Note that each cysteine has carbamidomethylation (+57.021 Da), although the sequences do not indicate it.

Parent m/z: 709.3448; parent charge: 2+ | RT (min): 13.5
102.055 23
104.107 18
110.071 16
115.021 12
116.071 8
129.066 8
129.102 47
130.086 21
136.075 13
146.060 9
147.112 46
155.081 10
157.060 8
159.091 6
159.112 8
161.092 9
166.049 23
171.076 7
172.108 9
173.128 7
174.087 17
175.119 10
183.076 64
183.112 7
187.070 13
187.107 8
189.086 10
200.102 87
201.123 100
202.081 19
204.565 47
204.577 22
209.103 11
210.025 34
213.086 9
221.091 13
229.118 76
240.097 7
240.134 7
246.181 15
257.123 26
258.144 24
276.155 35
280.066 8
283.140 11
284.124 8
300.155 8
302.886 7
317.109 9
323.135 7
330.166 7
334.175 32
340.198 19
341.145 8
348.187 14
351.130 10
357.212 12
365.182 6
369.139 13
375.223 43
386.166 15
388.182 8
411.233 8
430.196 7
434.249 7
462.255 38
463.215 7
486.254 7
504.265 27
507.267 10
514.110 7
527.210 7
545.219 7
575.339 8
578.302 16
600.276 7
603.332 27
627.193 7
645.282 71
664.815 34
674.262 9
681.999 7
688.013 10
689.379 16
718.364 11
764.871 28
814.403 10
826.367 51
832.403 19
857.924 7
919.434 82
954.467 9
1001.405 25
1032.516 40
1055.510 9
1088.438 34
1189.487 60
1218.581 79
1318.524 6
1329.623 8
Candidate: AQGEISNDVEEVK
How sure: 99%
Next best: none found
Mods: none | Elemental formula: C58H96N16O25 | Calculated monoisotopic mass: 1416.6733 Da | Error: +1.3 ppm | Share of listed intensity explained: 39% | Species: Mus musculus | Order taken from the database: A1-Q2
Annotation:
147.112,y1
246.181,y2
375.223,y3
504.265,y4
603.332,y5
718.364,y6
832.403,y7
919.434,y8
1032.516,y9
1218.581,y11
200.102,b2
257.123,b3
386.166,b4
129.102,y1-18
130.086,y1-17
357.212,y3-18
486.254,y4-18
1329.623,y12-17
664.815,y12-18^2+
183.076,b2-17
240.097,b3-17
369.139,b4-17
172.108,a2
300.155,int(GEI)
317.109,int(SND)
330.166,int(EIS)
102.055,immonium E

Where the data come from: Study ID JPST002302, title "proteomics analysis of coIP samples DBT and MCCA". Derived from Mus musculus. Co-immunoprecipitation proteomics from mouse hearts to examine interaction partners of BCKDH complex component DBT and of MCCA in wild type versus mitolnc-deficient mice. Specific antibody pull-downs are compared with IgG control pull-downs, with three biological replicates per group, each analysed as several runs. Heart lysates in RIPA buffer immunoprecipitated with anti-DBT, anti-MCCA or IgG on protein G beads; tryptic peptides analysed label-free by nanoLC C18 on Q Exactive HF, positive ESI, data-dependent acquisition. Recorded for this sample: genotype: wild type; treatment: anti-MCCA antibody pull-down. Proteins were digested with trypsin. Fragmentation mode: HCD.